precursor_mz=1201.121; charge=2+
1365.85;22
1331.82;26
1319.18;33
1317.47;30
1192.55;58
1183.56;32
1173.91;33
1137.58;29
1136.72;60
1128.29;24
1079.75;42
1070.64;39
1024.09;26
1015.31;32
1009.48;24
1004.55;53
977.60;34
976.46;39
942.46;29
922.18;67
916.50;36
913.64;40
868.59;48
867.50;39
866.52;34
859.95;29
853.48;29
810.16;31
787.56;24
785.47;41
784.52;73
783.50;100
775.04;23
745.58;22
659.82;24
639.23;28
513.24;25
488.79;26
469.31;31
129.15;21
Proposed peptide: VSYRASQPDLVDTPTSSKPQPK (confidence 0.90)
Mods: none
Chemical formula: C104H169N29O36
Share of listed intensity explained: 20%
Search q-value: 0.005
Species: Homo sapiens
Order not fixed by the main ion series: V1-D9, L10-D12, T13-K18, P19-Q20
Labelled peaks: 129.15 y1-H2O; 469.31 y4; 1004.55 b9; 1070.64 y10; 1079.75 b20^2; 1128.29 b21^2; 1192.55 precursor-H2O^2; 1331.82 b12

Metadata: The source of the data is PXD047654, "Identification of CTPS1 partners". Origin (species): Homo sapiens. Digested with trypsin. Run on Orbitrap Fusion, fragmented with HCD. Fragments were measured at unit resolution, so match them within 0.5 m/z.